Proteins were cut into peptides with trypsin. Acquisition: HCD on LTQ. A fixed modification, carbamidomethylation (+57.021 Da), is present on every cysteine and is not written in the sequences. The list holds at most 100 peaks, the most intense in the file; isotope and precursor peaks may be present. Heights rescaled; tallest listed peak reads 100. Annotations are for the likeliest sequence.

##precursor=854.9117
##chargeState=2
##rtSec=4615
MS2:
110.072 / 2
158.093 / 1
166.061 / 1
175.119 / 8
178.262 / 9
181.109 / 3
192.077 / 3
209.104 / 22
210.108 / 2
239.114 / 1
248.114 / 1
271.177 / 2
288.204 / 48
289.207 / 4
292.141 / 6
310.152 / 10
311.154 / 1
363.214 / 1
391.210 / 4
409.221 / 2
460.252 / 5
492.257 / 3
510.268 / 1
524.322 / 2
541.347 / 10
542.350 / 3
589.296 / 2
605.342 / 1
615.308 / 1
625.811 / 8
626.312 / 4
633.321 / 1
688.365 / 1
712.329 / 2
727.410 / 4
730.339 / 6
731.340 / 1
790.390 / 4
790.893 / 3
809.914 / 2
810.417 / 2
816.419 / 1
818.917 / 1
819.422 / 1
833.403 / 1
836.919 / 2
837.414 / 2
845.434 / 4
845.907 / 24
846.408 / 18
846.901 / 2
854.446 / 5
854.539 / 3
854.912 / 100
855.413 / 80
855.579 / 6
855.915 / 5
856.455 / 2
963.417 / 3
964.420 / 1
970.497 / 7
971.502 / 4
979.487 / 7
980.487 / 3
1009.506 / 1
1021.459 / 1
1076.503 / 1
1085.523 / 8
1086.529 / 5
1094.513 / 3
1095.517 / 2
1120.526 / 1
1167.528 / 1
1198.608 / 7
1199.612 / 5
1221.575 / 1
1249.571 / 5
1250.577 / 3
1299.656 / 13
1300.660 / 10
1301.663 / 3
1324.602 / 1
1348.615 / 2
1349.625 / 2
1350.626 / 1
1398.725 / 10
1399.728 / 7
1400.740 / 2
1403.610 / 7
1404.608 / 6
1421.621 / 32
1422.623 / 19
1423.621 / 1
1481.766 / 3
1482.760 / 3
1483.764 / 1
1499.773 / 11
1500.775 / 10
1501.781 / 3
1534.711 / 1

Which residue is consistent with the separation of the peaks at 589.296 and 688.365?
The residue matching the gap of 99.069 is valine (V), residue mass 99.068.

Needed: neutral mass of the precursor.
The calculation (m/z − 1.00728) × 2 returns 1707.809 Da.

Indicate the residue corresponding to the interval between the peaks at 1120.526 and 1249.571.
The gap comes to 129.045. The residue that fits is glutamate (E), residue mass 129.043.

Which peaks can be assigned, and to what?
y1-NH3 158.09, y1 175.12, y2-NH3 271.18, y2 288.20, y2 M+1 289.21, y4 460.25, y5 589.30, b5 615.31, y10(2+) 625.81, y10(2+) M+1 626.31, y6 688.37, b6-H2O 712.33, b6 730.34, b6 M+1 731.34, y13(2+) 790.39, y13(2+) M+1 790.89, y7 816.42, prec-H2O(2+) 845.91, prec-H2O(2+) M+1 846.41, prec(2+) 854.91, prec(2+) M+1 855.41, prec(2+) M+2 855.92, y8 979.49, y8 M+1 980.49, b8 1021.46, y9-H2O 1076.50, y9 1094.51, y9 M+1 1095.52, b9 1120.53, a10 1221.58, b10 1249.57, b10 M+1 1250.58, y11-NH3 1348.62, y11-NH3 M+1 1349.63, y11-NH3 M+2 1350.63, b12-H2O 1403.61, b12-H2O M+1 1404.61, b12 1421.62, b12 M+1 1422.62, b12 M+2 1423.62, b13 1534.71

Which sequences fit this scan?
ETIDRDYQVEGDLR (99%)
Likely interfering peptide: AHTVTLDNEGEPGLVR (2+), giving b2 209.10, b3 310.15, b4 409.22, b5 510.27, y5 541.35, y7 727.41, y8 856.46, y9 970.50, y10 1085.52, b11 1167.53, y11 1198.61, y12 1299.66, y13 1398.73, y14 1499.77